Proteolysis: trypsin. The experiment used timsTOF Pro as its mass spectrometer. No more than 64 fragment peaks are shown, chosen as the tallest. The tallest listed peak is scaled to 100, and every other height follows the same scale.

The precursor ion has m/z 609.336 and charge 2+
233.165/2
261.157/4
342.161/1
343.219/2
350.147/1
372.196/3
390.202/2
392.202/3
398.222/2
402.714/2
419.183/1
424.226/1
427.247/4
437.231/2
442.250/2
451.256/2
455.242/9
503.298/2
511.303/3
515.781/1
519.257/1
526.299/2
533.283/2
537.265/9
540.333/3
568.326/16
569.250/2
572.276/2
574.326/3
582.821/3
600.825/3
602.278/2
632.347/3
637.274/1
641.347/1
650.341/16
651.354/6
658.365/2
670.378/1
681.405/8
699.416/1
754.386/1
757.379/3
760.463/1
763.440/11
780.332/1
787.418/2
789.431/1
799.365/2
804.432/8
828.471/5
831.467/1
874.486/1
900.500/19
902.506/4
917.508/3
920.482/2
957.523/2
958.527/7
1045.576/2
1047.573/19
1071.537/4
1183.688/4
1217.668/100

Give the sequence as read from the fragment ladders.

Given a precursor m/z of 609.336 and a charge of 2+, the neutral mass equals 1216.657 Da.

From the C-terminus, the y series, with water plus one proton (19.018) as its origin:
y2 261.157: +242.139 = a gap (could be E + L/I, or K + N, in either order)
y3 390.202: +129.045 = E
y4 537.265: +147.063 = F
y5 650.341: +113.076 = L/I
y6 763.440: +113.099 = L/I
y7 900.500: +137.060 = H
y8 1047.573: +147.073 = F
From the last y ion to the intact peptide (MH+): 170.09 = a gap (could be A + V, or G + L/I, in either order)

Start at 1.007 (a proton) and follow the b series from the N-terminus:
b? 455.242: +454.235 = an unassigned stretch
b? 568.326: +113.084 = L/I
b? 681.405: +113.079 = L/I
b? 828.471: +147.066 = F
b? 957.523: +129.052 = E
Last b ion to whole peptide (MH+, less water): 242.13 = a gap (could be E + L/I, or K + N, in either order)

The steps fix [gap 170.09]FHLLFE[gap 242.139], where a mass stands for residues that they leave open. Any L could be I.

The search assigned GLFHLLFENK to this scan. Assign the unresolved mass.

170.09 = GL (calculated 170.106)
242.139 = NK (calculated 242.138)
The whole peptide comes to 1216.660 Da, against 1216.657 measured.

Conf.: 0.99
Ions assigned:
precursor: 1217.668
y7: 900.500
y8: 1047.573
y5: 650.341
b5: 568.326
y6: 763.440
y4: 537.265
b4: 455.242
b6: 681.405
b7: 828.471
y2: 261.157
a4: 427.247
a5: 540.333
precursor-NH3^2: 600.825
int(LFHL): 511.303
y5-H2O: 632.347
y3: 390.202
b8: 957.523
int(LFH): 398.222
b4-H2O: 437.231
y8-NH3^2: 515.781
y4-H2O: 519.257